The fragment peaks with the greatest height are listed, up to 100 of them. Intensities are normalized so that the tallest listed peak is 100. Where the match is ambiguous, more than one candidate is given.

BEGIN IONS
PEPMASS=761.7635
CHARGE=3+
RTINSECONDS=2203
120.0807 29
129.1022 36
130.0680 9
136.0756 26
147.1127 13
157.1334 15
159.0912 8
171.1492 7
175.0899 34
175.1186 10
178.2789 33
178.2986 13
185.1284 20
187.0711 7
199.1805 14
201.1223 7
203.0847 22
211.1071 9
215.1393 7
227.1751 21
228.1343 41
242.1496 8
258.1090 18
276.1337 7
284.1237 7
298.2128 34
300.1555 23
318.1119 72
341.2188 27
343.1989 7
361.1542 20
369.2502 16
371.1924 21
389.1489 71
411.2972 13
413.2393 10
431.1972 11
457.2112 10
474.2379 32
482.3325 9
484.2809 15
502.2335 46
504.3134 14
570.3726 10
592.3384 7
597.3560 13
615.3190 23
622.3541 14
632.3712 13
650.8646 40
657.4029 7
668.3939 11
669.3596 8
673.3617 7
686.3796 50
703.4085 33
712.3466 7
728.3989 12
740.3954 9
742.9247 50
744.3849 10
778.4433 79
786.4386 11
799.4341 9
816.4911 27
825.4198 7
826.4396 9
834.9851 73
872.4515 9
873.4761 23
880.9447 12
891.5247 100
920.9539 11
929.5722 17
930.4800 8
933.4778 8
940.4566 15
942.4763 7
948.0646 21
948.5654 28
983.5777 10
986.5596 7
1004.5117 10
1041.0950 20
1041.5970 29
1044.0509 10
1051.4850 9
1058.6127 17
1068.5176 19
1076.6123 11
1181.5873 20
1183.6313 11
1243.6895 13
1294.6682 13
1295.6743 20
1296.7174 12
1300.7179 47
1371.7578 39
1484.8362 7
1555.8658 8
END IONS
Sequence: MADAIILAIAGGQELLAQTQKK [0.99]
Modifications: none; Chemical formula: C100H175N27O31S; Error: +0.8 ppm; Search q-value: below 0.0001; Protein's organism: Mus musculus
Fragment matches: 129.1022 is y1-H2O, 147.1127 is y1, 157.1334 is internal AI-CO, 175.0899 is a2, 185.1284 is internal AI, 187.0711 is internal AD, 199.1805 is internal II-CO, 203.0847 is b2, 227.1751 is internal II, 242.1496 is internal IAG, 258.1090 is internal QE, 298.2128 is internal AII, 300.1555 is internal DAI, 318.1119 is b3, 343.1989 is y6-H2O++, 361.1542 is a4, 369.2502 is internal LAIA, 371.1924 is internal QEL, 389.1489 is b4, 411.2972 is internal AIIL, 413.2393 is internal DAII, 474.2379 is a5, 502.2335 is b5, 504.3134 is y4, 615.3190 is b6, 622.3541 is y11++, 632.3712 is y5, 650.8646 is y12++, 686.3796 is y13++, 703.4085 is y6, 728.3989 is b7, 742.9247 is y14++, 778.4433 is y15++, 799.4341 is b8, 816.4911 is y7, 834.9851 is y16++, 891.5247 is y17++, 929.5722 is y8, 948.0646 is y18++, 948.5654 is y18++ isotope, 1041.0950 is y20++, 1041.5970 is y9-NH3, 1058.6127 is y9, 1076.6123 is y21++, 1243.6895 is y11, 1300.7179 is y12, 1371.7578 is y13, 1484.8362 is y14, 1555.8658 is y15
Further peaks fit a co-eluting peptide: VVEC[Carbamidomethyl]IKIILDLISESPIKGR [z=3] - 175.1186 is y1, 570.3726 is y5, 657.4029 is y6, 873.4761 is y8, 986.5596 is y9

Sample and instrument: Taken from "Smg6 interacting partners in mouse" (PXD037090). This sample is of Mus musculus origin. Sample conditions: material: chromatoid body from testis; genotype: Smg6 germ-cell conditional knockout (Ngn3-Cre); extract: DDX4 immunoprecipitation (chromatoid body isolation). Digestion: trypsin. Peptides were fragmented with HCD and the spectra were recorded on LTQ Orbitrap Elite.